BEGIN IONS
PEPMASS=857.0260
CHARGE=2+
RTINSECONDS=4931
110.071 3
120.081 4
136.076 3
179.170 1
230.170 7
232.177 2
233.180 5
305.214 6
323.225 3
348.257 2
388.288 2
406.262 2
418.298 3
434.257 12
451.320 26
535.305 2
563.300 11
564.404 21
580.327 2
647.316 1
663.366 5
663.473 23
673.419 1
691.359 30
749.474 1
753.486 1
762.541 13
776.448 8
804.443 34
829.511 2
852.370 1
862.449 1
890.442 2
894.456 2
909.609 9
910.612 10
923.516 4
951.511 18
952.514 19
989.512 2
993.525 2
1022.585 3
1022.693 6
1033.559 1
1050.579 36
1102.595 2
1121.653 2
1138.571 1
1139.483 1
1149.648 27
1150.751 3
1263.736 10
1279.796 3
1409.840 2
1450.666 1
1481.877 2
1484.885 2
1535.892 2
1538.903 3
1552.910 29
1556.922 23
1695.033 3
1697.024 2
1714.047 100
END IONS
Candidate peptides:
1. (tmtpro)-EEQIFVVIK(tmtpro) (confident)
Theoretical neutral mass: 1712.0370 Da; Intensity explained: 59%; Protein: BR serine/threonine kinase 2 (Brsk2, A0A8I6ABA6); Protein's organism: Rattus norvegicus; Precursor neutral mass: 1712.037 Da; Order taken from the database: none
Identified fragments: 451.320 y1, 564.404 y2, 663.473 y3, 762.541 y4, 909.609 y5, 1022.693 y6, 1150.751 y7, 1279.796 y8, 434.257 b1, 563.300 b2, 691.359 b3, 804.443 b4, 951.511 b5, 1050.579 b6, 1149.648 b7, 1033.559 b6-NH3, 406.262 a1, 535.305 a2, 663.366 a3, 776.448 a4, 923.516 a5, 1022.585 a6, 1121.653 a7, 120.081 imm(F), 305.214 whole tag, 910.612 y5 iso1, 952.514 b5 iso1

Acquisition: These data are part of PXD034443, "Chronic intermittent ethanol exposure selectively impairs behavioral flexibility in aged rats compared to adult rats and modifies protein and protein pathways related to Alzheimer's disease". The sample material stems from Rattus norvegicus. Conditions of this sample: material: hippocampus; time: aged (70 weeks old at start); tmt mix: ethanol gavage and water gavage rats; fraction: 4. Protease used: trypsin. The mass spectrometer was Q Exactive HF.